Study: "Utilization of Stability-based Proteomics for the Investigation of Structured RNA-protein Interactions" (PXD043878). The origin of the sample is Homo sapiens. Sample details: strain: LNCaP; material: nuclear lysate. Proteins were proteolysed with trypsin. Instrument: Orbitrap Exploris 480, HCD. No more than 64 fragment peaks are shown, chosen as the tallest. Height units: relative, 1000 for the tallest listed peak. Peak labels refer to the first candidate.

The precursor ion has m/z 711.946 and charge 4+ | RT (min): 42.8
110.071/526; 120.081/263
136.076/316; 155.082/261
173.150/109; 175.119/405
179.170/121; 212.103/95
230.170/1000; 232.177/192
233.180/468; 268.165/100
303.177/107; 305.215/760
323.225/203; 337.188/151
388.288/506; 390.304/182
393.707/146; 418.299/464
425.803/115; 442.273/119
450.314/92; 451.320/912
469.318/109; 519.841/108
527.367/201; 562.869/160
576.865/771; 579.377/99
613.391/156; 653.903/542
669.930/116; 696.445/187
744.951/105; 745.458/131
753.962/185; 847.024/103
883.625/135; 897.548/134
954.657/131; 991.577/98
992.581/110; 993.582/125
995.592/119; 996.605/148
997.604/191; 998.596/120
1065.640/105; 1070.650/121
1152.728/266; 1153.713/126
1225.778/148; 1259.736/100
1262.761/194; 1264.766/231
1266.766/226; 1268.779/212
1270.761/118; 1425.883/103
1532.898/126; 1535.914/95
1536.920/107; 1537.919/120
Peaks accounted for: 451.32 -> y1, 883.63 -> y2, 954.66 -> y3, 527.37 -> y4^2, 1225.78 -> y6, 613.39 -> y6^2, 669.93 -> y7^2, 1425.88 -> y8, 847.02 -> y11^2, 418.30 -> b1, 425.80 -> b2^2, 469.32 -> b3^2, 519.84 -> b4^2, 1152.73 -> b5, 576.87 -> b5^2, 653.90 -> b7^2, 753.96 -> b9^2, 744.95 -> b9-H2O^2, 745.46 -> b9-NH3^2, 390.30 -> a1, 268.17 -> internal PGI, 305.22 -> tag ion
Best hit: (tmtpro)-IK(tmtpro)STNPGISIGDVAK(tmtpro)K(tmtpro) 99%
PTMs: a TMTpro tag on the N-terminus, a TMTpro tag on K2, a TMTpro tag on K15 and a TMTpro tag on K16; Elemental formula: C103[13C]28H226N24[15N]8O35; Monoisotopic mass: 2843.7591 Da; Share of listed intensity explained: 41%; Bonds covered: 13 of 15; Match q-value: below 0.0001; Measured neutral mass: 2843.755 Da; Order taken from the database: P6-G7, G11-D12